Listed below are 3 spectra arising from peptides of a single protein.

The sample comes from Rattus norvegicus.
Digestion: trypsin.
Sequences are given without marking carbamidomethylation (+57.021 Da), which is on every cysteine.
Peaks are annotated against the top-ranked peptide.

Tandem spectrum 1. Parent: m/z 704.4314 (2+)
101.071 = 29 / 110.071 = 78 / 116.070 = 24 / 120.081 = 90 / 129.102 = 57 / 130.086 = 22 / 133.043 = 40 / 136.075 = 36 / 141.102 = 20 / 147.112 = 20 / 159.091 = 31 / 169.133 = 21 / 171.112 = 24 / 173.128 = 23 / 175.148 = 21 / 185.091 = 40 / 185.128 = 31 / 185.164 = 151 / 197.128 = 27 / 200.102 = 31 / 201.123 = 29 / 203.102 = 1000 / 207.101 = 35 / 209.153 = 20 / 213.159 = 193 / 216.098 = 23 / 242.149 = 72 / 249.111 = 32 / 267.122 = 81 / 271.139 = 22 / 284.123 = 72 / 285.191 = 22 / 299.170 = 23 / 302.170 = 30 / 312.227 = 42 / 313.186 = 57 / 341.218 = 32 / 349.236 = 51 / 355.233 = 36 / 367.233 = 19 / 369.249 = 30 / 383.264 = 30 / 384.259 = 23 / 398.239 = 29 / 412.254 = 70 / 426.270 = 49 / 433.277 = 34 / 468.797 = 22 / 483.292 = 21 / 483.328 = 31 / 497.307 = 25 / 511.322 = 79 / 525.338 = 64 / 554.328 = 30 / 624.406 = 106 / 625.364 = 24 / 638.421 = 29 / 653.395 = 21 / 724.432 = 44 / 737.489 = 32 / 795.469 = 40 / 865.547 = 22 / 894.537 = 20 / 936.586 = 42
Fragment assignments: {"203.102": "y2 +PS", "302.170": "y3 +V", "213.159": "b2 +IV", "312.227": "b3 +V", "383.264": "b4 +A", "511.322": "b6 +GA", "624.406": "b7 +L", "737.489": "b8 +L", "865.547": "b9 +Q", "936.586": "b10 +A", "185.091": "y2-H2O", "185.164": "a2", "483.328": "a6", "169.133": "internal-VP-CO", "171.112": "internal-VA", "185.128": "internal-AL", "197.128": "internal-VP", "200.102": "internal-QA", "242.149": "internal-LQ", "271.139": "internal-QAA", "299.170": "internal-VAGA", "313.186": "internal-LQA", "341.218": "internal-AAVV", "355.233": "internal-LLQ", "367.233": "internal-AVVP", "426.270": "internal-ALLQ", "101.071": "imm Q"}
Top candidate: IVVAGALLQAAVVPS, very high

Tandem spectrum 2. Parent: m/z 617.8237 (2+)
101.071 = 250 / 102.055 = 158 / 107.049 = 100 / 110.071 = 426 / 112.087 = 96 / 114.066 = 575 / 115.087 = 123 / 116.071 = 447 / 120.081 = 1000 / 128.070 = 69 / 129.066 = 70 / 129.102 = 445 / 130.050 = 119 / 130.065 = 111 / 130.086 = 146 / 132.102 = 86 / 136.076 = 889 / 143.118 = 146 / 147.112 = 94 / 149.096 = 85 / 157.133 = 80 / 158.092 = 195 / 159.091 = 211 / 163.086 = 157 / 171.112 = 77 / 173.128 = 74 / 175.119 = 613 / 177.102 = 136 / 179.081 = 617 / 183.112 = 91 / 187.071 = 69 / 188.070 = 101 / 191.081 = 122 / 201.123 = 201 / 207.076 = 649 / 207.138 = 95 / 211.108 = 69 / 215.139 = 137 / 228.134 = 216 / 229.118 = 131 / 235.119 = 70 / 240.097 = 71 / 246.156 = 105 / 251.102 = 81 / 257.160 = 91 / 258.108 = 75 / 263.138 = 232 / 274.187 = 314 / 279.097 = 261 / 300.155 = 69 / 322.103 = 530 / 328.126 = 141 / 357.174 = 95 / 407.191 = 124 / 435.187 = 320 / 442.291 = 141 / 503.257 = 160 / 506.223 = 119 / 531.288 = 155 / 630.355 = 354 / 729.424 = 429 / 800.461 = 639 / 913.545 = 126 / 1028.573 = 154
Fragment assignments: {"175.119": "y1 +R", "274.187": "y2 +V", "531.288": "y4 +QE", "630.355": "y5 +V", "729.424": "y6 +V", "800.461": "y7 +A", "913.545": "y8 +I", "1028.573": "y9 +D", "207.076": "b1 +[+43.0058]-Y", "322.103": "b2 +D", "435.187": "b3 +I", "506.223": "b4 +A", "158.092": "y1-NH3", "257.160": "y2-NH3", "179.081": "a1", "407.191": "a3", "143.118": "internal-AV-CO", "171.112": "internal-AV", "201.123": "internal-DI-CO", "228.134": "internal-VQ", "229.118": "internal-DI", "240.097": "internal-QE-H2O", "258.108": "internal-QE", "300.155": "internal-DIA", "357.174": "internal-VQE", "101.071": "imm Q", "102.055": "imm E", "112.087": "imm R-NH3", "136.076": "imm Y"}
Top candidate: [+43.0058]-YDIAVVQEVR, high

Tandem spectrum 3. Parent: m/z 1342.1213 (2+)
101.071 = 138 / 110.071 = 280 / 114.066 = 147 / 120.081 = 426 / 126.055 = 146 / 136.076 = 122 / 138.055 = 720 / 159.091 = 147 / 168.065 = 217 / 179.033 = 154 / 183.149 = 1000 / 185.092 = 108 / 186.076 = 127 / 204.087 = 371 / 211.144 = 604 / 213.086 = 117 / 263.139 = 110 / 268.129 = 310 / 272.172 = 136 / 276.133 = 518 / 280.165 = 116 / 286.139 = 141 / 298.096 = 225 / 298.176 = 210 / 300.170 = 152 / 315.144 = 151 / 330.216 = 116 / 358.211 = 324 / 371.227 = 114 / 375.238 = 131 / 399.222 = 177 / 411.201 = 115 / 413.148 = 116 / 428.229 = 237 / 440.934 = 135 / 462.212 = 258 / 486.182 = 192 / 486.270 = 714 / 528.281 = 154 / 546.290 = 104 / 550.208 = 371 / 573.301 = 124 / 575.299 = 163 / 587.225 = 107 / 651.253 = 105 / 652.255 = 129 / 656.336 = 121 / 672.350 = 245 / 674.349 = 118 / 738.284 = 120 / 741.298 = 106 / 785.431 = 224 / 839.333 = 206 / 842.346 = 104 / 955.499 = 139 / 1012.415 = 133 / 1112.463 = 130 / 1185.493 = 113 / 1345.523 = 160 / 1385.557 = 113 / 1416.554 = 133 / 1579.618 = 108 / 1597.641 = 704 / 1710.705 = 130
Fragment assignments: {"413.148": "y3 +CAY", "550.208": "y4 +H", "651.253": "y5 +T", "738.284": "y6 +S", "839.333": "y7 +T", "1112.463": "y10 +TTA", "1385.557": "y13 +SAD", "1597.641": "y15 +PD", "286.139": "b3 +TSP", "399.222": "b4 +I", "546.290": "b5 +F", "674.349": "b6 +Q", "1579.618": "y15-H2O", "268.129": "b3-H2O", "528.281": "b5-H2O", "656.336": "b6-H2O", "955.499": "b8-H2O", "371.227": "a4", "280.165": "internal-SPI-H2O", "298.176": "internal-SPI", "358.211": "internal-PIF", "428.229": "internal-QWL", "462.212": "internal-FQW", "486.182": "internal-PDSAD", "486.270": "internal-PIFQ", "575.299": "internal-IFQW", "587.225": "internal-PDSADT", "672.350": "internal-PIFQW", "785.431": "internal-PIFQWL", "101.071": "imm Q", "110.071": "imm H", "120.081": "imm F", "136.076": "imm Y", "159.091": "imm W"}
Top candidate: TSPIFQWLIPDSADTTATSTHCAY, very high

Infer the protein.
Deoxyribonuclease-1 (Dnase1, P21704).

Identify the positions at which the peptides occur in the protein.
YDIAVVQEVR (54-63), TSPIFQWLIPDSADTTATSTHCAY (210-233), IVVAGALLQAAVVPS (236-250).

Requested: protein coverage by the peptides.
Coverage = 49/284 residues = 17%.